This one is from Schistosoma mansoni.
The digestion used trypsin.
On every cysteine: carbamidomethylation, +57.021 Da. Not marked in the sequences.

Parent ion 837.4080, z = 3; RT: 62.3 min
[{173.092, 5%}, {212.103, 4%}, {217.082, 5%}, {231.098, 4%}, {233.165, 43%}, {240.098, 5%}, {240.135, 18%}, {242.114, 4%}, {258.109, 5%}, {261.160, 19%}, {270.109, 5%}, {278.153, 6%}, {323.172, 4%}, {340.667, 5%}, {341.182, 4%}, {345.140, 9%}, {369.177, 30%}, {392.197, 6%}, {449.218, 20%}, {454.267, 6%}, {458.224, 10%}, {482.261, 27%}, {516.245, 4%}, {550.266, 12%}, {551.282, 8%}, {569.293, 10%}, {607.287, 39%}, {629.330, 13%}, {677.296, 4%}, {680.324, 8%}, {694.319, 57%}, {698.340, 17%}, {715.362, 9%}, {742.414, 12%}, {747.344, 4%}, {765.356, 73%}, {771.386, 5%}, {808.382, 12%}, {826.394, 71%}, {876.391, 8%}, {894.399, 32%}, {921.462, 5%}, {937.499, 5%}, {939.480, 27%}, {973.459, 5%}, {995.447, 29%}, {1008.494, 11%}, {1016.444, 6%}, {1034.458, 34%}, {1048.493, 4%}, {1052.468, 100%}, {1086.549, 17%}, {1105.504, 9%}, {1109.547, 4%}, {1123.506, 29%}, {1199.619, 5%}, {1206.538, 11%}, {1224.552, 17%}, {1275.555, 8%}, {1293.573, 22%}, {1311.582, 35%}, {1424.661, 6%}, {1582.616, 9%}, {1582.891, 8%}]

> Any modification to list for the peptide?
None to report.

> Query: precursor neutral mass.
First m/z − 1.00728, then × 3: 2509.202 Da.

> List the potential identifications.
- IFPAAELSEQISTAGTEASGTGNMK (confidence 0.99)

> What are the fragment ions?
y11 = 1052.468; y8 = 765.356; y7 = 694.319; a2 = 233.165; y6 = 607.287; y14 = 1311.582; y11-H2O = 1034.458; y9 = 894.399; internal PAAE = 369.177; y12 = 1123.506; y10 = 995.447; internal PAAEL = 482.261; y14-H2O = 1293.573; y4 = 449.218; b2 = 261.160; internal PAA = 240.135; y13 = 1224.552; b10 = 1086.549; b6 = 629.330; b7 = 742.414; y5 = 550.266; y13-H2O = 1206.538; internal PAAELS = 569.293; internal LSEQ = 458.224; internal SEQ = 345.140; y12-H2O = 1105.504; y9-H2O = 876.391; y2 = 278.153; y15 = 1424.661; y3 = 392.197; internal EQ-H2O = 240.098; internal SE = 217.082; internal EQ = 258.109; internal TA = 173.092; y7-NH3 = 677.296; internal TE = 231.098; y8-H2O = 747.344

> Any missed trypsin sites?
No, none.

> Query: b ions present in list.
b2, b6, b7 and b10.